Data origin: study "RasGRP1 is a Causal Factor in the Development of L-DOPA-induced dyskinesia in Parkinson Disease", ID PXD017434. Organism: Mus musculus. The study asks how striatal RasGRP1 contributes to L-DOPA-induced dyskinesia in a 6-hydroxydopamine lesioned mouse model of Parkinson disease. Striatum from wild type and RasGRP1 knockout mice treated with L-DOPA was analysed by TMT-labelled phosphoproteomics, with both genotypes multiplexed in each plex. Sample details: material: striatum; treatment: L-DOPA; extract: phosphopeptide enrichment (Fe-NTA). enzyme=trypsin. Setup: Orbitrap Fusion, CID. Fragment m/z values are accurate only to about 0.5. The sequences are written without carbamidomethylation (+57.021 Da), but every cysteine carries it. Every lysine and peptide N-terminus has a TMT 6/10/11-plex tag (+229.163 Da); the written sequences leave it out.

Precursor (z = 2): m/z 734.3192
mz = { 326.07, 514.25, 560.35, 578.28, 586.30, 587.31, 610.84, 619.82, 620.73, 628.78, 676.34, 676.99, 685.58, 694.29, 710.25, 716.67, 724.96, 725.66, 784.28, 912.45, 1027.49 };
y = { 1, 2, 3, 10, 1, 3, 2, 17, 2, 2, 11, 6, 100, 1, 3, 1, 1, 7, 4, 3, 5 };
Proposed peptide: SGGESHQDQT[Phospho]L - 99%
Modified residues: phosphorylation on T10; Elemental formula: C53[13C]4H92N16[15N]O26P; Calculated mass: 1466.6242 Da; Error: -0.2 ppm; Cleavages seen: 5 of 10; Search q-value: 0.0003; Protein: Isoform 2 of cAMP-regulated phosphoprotein 21 (Arpp21, Q9DCB4-2); Organism: Mus musculus; Measured neutral mass: 1466.624 Da; Stretches of unproven order: S1-E4, S5-H6, T10-L11
Labelled peaks: 560.35 [b4], 784.28 [b6], 912.45 [b7], 1027.49 [b8], 514.25 [b8^2+], 578.28 [b9^2+], 586.30 [y5-H3PO4], 619.82 [b10-H3PO4^2+], 685.58 [prec-H3PO4^2+]